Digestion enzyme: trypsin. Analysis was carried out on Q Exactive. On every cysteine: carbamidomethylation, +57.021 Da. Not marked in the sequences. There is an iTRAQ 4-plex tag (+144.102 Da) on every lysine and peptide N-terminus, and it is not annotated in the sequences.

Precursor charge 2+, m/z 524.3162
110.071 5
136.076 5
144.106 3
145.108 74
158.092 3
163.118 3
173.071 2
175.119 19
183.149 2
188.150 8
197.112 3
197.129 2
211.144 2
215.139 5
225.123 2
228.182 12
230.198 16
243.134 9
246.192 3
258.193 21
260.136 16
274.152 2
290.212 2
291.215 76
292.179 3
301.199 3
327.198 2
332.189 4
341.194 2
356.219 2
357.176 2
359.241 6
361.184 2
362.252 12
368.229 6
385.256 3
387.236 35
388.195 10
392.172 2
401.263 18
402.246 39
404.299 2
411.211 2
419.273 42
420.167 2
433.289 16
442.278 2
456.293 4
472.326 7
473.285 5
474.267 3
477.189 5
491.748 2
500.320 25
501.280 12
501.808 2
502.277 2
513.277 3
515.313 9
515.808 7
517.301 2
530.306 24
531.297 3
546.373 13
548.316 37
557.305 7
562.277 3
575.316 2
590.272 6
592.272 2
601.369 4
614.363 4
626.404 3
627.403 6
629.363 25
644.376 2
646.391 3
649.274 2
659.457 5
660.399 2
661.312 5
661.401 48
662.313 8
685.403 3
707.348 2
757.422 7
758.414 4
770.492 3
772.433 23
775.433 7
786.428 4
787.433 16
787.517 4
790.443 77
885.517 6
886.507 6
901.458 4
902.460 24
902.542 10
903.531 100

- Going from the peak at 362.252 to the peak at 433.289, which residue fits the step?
  The two peaks differ by 71.037; this matches alanine (A), residue mass 71.037.

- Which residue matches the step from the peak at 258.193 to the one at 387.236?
  The peaks are 129.043 apart, matching glutamate (E) with residue mass 129.043.

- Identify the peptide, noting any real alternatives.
  LELDAAK
How sure: very high, 99%
Runners-up: none in contention

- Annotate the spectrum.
  145.108 tag ion | 215.139 int(EL-CO) | 225.123 int(EL-H2O) | 230.198 a_1+ | 243.134 int(EL) | 258.193 b_1+ | 291.215 y_1+ | 359.241 a_2+ | 362.252 y_2+ | 387.236 b_2+ | 433.289 y_3+ | 472.326 a_3+ | 500.320 b_3+ | 515.313 precursor-H2O++ | 515.808 precursor-NH3++ | 530.306 y_4-H2O+ | 548.316 y_4+ | 644.376 y_5-NH3+ | 661.401 y_5+ | 757.422 b_6+ | 772.433 y_6-H2O+ | 790.443 y_6+

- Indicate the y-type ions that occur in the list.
  y1, y2, y3, y4, y5 and y6.

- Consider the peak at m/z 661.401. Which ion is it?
  That's y_5+ at m/z 661.401, in other words the last 5 residues (LDAAK), charge 1+.

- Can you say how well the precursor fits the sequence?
  The error is -3.5 ppm, given a calculated m/z of 524.3180.

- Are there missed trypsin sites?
  The peptide contains none.